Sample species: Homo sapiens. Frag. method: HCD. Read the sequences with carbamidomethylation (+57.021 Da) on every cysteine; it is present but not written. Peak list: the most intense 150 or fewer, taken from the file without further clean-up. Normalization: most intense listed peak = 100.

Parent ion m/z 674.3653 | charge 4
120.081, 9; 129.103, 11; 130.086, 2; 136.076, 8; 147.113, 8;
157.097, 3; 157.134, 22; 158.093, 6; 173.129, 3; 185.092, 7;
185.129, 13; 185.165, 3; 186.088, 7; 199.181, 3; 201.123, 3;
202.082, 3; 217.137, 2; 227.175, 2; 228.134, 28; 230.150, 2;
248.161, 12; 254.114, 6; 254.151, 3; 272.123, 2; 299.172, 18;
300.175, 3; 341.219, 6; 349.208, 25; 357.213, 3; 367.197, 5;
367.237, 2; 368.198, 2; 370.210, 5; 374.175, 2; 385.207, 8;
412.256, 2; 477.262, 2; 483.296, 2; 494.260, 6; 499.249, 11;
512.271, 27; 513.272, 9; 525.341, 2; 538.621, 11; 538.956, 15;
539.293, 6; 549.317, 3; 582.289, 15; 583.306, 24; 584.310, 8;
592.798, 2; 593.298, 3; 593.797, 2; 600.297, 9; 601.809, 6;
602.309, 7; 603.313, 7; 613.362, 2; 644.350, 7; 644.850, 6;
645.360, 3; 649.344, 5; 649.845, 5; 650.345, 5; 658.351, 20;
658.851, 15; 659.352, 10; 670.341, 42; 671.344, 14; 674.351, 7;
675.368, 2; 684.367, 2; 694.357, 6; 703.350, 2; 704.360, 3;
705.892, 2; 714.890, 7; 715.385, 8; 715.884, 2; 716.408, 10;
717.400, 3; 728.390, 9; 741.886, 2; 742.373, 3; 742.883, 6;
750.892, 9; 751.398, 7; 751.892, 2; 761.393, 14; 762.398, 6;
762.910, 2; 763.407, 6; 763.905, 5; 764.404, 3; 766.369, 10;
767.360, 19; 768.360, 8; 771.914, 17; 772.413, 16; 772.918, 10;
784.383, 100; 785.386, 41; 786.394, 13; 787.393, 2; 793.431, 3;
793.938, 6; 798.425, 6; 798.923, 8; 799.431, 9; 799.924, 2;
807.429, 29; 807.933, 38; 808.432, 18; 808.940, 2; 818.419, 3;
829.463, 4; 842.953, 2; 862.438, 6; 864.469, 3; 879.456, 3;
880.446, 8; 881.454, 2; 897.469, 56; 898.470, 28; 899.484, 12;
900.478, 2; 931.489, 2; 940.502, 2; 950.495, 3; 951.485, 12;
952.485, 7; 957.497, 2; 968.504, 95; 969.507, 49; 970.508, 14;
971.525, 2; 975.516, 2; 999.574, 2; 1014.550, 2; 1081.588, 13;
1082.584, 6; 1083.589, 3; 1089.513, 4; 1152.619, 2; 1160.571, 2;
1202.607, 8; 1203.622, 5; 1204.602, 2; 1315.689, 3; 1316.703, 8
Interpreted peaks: 147.113 is y1+ +K, 248.161 is y2+ +T, 349.208 is y3+ +T, 512.271 is y4+ +Y, 583.306 is y5+ +A, 670.341 is y6+ +S, 784.383 is y7+ +N, 897.469 is y8+ +I, 968.504 is y9+ +A, 1081.588 is y10+ +I, 1152.619 is y11+ +A, 185.092 is b2+ +PS, 272.123 is b3+ +S, 385.207 is b4+ +I, 499.249 is b5+ +N, 600.297 is b6+ +T, 728.390 is b7+ +K, 1089.513 is b10+ +TME, 1202.607 is b11+ +L, 601.809 is b11++, 1315.689 is b12+ +L, 658.351 is b12++, 714.890 is b13++ +I, 771.914 is b14++ +N, 807.429 is b15++ +A, 129.103 is y1-H2O+, 130.086 is y1-NH3+, 230.150 is y2-H2O+, 494.260 is y4-H2O+, 766.369 is y7-H2O+, 767.360 is y7-NH3+, 879.456 is y8-H2O+, 880.446 is y8-NH3+, 950.495 is y9-H2O+, 951.485 is y9-NH3+, 975.516 is y18-NH3++, 254.114 is b3-H2O+, 367.197 is b4-H2O+, 582.289 is b6-H2O+, 592.798 is b11-H2O++, 593.298 is b11-NH3++, 649.344 is b12-H2O++, 649.845 is b12-NH3++, 705.892 is b13-H2O++, 762.910 is b14-H2O++, 763.407 is b14-NH3++, 798.425 is b15-H2O++, 798.923 is b15-NH3++, 157.097 is a2+, 357.213 is a4+, 157.134 is int AI-CO, 158.093 is int NA-CO, 173.129 is int SI-CO, 185.129 is int AI, 186.088 is int NA, 199.181 is int LL-CO, 201.123 is int SI, 202.082 is int NS, 227.175 is int LL, 228.134 is int IN, 299.172 is int INA, 341.219 is int LIN, 370.210 is int NAIA, 374.175 is int MEL, 412.256 is int LINA, 136.076 is imm(Y), 300.175 is int INA 13C, 368.198 is b4-H2O+ 13C, 513.272 is y4+ 13C, 584.310 is y5+ 13C, 593.797 is b11-NH3++ 13C, 602.309 is b11++ 13C, 650.345 is b12-NH3++ 13C, 658.851 is b12++ 13C, 659.352 is b12++ 13C2, 671.344 is y6+ 13C, 715.385 is b13++ 13C, 715.884 is b13++ 13C2, 763.905 is b14-NH3++ 13C, 764.404 is b14-NH3++ 13C2, 768.360 is y7-NH3+ 13C, 772.413 is b14++ 13C, 772.918 is b14++ 13C2, 785.386 is y7+ 13C, 786.394 is y7+ 13C2, 787.393 is y7+ 13C3, 799.431 is b15-NH3++ 13C, 807.933 is b15++ 13C, 808.432 is b15++ 13C2, 808.940 is b15++ 13C3, 881.454 is y8-NH3+ 13C, 898.470 is y8+ 13C, 952.485 is y9-NH3+ 13C, 969.507 is y9+ 13C, 970.508 is y9+ 13C2, 1082.584 is y10+ 13C, 1083.589 is y10+ 13C2
Putative IDs:
- PSSINTKTMELLINAIAINSAYTTK 99%
PTMs: none
Chemical formula: C118H200N30O39S
Monoisotopic mass: 2693.4310 Da
Mass error: +0.4 ppm
Intensity explained: 83%
Cleavages seen: 21 of 24
Source protein: Plasma membrane calcium-transporting ATPase 2 (ATP2B2, Q01814)
Protein positions: 527-551
Protein's organism: Homo sapiens
Measured neutral mass: 2693.432 Da